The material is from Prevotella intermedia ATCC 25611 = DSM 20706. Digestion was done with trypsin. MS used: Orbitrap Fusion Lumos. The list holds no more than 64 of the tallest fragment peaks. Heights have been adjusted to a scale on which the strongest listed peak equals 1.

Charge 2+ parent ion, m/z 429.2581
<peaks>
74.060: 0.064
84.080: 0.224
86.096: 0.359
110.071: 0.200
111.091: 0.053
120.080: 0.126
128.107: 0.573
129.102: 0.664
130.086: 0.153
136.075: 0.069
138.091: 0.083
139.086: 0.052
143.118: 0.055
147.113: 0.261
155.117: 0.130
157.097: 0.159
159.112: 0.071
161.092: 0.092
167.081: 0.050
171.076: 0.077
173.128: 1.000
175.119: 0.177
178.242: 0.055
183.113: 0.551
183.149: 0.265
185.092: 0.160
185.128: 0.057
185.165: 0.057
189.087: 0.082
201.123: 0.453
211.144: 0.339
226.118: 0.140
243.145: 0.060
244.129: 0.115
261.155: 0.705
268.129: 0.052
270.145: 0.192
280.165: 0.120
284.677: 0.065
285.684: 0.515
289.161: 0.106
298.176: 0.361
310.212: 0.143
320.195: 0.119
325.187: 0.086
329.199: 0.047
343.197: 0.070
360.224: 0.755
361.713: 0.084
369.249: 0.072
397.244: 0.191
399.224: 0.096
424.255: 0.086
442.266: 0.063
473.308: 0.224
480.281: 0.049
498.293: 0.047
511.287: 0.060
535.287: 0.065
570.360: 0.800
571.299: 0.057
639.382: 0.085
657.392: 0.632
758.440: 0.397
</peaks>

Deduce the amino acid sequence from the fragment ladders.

From precursor m/z 429.2581 and charge 2+, the neutral mass comes to 856.502 Da.

The y ladder begins at 19.018 (water plus a proton) and is read from the C-terminus:
y1 147.113: +128.095 = K
y2 261.155: +114.042 = N
y3 360.224: +99.069 = V
y4 473.308: +113.084 = L/I
y5 570.360: +97.052 = P
y6 657.392: +87.032 = S
y7 758.440: +101.048 = T
Subtract the last y ion from the whole peptide (MH+): 99.07 = V

b ions, from the N-terminus, starting at a proton (1.007):
b2 201.123: +200.116 = possibly L/I + S, or T + V
b 498.293: +297.170 = an unresolved gap
Final b -> MH+ less water: 341.21 = an unresolved gap

Assigned peptide VTSPIVNK, theoretical mass 856.502 Da. The ladders do not distinguish L from I.

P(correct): 99%
Peak labels:
74.06	Imm-T
84.08	Imm-K-NH3
86.10	Imm-L/I
129.10	y(1)-H2O
130.09	y(1)-NH3
147.11	y(1)
157.10	int(SP-CO)
161.09	int(TS-CO)
167.08	int(SP-H2O)
171.08	int(TS-H2O)
173.13	a(2)
183.11	b(2)-H2O
183.15	int(PI-CO)
185.09	int(SP)
189.09	int(TS)
201.12	b(2)
211.14	int(PI)
243.15	y(2)-H2O
244.13	y(2)-NH3
261.16	y(2)
270.15	b(3)-H2O
280.17	int(SPI-H2O)
285.68	y(5) 2+
298.18	int(SPI)
310.21	int(PIV)
320.20	y(6)-H2O 2+
329.20	y(6) 2+
343.20	y(3)-NH3
360.22	y(3)
397.24	int(SPIV)
399.22	int(TSPI)
424.26	int(PIVN)
473.31	y(4)
480.28	b(5)-H2O
498.29	b(5)
570.36	y(5)
639.38	y(6)-H2O
657.39	y(6)
758.44	y(7)